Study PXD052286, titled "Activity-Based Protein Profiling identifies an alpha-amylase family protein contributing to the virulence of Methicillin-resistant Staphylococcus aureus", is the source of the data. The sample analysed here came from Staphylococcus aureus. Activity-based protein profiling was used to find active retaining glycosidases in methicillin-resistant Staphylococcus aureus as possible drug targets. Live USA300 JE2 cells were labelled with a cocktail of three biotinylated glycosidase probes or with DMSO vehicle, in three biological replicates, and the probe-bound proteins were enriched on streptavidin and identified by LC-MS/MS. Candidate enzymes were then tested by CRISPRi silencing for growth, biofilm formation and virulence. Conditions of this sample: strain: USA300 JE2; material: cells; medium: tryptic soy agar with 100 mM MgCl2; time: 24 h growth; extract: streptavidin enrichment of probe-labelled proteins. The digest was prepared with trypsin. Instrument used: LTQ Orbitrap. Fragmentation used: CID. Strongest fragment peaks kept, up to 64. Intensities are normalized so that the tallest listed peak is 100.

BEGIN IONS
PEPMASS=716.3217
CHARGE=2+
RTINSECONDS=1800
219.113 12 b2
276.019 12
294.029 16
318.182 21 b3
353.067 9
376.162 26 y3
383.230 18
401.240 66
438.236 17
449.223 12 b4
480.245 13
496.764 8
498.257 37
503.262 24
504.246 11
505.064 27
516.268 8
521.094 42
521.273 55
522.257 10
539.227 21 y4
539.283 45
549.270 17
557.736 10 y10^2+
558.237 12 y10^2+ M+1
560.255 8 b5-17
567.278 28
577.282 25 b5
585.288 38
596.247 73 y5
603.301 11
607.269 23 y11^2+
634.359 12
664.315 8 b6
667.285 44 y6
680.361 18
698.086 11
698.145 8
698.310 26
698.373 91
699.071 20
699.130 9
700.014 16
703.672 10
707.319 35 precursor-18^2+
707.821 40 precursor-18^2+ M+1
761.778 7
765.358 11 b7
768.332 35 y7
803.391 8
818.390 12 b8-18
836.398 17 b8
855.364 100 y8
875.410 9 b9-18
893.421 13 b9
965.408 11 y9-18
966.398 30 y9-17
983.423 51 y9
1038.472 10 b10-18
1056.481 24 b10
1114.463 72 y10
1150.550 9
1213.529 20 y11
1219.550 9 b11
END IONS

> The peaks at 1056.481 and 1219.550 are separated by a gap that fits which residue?
The gap is 163.069, which matches tyrosine (Y), residue mass 163.063.

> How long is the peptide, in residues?
13 residues.

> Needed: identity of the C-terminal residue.
Histidine (H).

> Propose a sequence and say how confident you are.
- FAVMQSTAGYYGH [firm, 99%]

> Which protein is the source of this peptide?
CHAP domain-containing protein (GO941_12670, A0A6B0D5B6), residues 72 to 84 (shared; other genes: 4).

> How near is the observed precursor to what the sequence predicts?
The calculated m/z is 716.3217, so the error is 0.0 ppm.

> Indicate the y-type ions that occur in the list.
y3, y4, y5, y6, y7, y8, y9, y10 and y11.

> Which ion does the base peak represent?
The peak at m/z 855.364 belongs to y8, i.e. the last 8 residues (STAGYYGH), charge 1+.